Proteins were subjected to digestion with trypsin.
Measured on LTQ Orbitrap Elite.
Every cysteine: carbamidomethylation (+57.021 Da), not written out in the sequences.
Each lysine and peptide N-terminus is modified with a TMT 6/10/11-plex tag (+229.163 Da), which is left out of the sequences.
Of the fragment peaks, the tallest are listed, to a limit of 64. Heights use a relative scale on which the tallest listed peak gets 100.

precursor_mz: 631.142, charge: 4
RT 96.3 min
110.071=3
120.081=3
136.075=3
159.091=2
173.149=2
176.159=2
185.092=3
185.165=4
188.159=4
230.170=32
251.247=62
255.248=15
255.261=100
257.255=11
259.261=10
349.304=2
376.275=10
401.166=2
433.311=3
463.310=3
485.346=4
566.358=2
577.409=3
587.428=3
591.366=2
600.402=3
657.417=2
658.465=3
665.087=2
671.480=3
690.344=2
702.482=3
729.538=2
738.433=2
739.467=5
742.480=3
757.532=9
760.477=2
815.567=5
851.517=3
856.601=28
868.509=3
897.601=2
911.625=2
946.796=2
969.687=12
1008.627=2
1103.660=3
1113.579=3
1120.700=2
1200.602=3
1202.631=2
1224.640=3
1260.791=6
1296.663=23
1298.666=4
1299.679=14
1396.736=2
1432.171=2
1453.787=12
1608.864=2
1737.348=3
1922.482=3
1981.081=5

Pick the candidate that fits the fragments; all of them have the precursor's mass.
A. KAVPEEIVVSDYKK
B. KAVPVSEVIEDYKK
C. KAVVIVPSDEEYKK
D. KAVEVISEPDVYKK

Pick C, KAVVIVPSDEEYKK.

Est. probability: 99%
Peak assignments: 376.275 -> y1, 1453.787 -> y8, 587.428 -> b1, 658.465 -> b2, 757.532 -> b3, 856.601 -> b4, 969.687 -> b5, 485.346 -> b5^2+, 729.538 -> a3, 136.075 -> immonium Y, 230.170 -> intact tag